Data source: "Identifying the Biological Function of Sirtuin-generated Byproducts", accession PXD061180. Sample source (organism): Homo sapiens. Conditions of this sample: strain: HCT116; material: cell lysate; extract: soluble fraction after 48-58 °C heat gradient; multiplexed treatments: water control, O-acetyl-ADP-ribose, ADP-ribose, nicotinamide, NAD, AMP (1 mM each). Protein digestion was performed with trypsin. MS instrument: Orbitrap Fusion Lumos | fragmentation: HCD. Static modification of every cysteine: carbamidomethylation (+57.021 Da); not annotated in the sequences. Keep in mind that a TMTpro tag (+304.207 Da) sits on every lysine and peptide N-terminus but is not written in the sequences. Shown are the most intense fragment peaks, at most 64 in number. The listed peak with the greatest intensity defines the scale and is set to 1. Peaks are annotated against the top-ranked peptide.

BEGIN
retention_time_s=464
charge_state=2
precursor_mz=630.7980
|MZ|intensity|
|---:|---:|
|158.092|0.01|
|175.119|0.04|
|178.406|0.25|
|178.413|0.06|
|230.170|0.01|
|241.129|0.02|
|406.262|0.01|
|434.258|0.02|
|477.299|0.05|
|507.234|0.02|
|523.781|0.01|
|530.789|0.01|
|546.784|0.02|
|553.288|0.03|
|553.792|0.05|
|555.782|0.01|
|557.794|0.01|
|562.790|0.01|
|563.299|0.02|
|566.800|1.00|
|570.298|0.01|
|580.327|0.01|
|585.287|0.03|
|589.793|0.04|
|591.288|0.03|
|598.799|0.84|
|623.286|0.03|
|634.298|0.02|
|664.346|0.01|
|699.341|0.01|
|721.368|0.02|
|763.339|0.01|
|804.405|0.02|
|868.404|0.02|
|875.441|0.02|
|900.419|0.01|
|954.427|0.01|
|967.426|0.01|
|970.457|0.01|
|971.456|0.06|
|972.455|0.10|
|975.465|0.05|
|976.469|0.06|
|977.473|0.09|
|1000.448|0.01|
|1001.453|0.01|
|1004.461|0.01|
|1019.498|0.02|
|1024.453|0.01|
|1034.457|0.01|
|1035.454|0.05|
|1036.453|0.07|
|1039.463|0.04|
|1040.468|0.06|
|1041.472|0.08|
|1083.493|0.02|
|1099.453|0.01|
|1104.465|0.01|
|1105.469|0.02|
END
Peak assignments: {"598.799": "parent-CH4SO++", "175.119": "y(1)", "721.368": "b(4)", "868.404": "b(5)", "875.441": "b(6)-CH4SO", "434.258": "b(1)", "563.299": "b(2)", "634.298": "y(6)-CH4SO", "804.405": "b(5)-CH4SO", "158.092": "y(1)-NH3", "763.339": "y(7)-CH4SO", "406.262": "a(1)", "664.346": "b(3)"}
Sequence: EETGM(+15.99)AM(+15.99)R
Reliability: 90%
Modifications: oxidation on M5 and oxidation on M7
Calculated mass: 1259.5811 Da
Error: +0.3 ppm
Matched intensity: 29%
Backbone bonds with an ion: 6 of 7
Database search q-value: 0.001
Residues the ladder does not order: A6-M7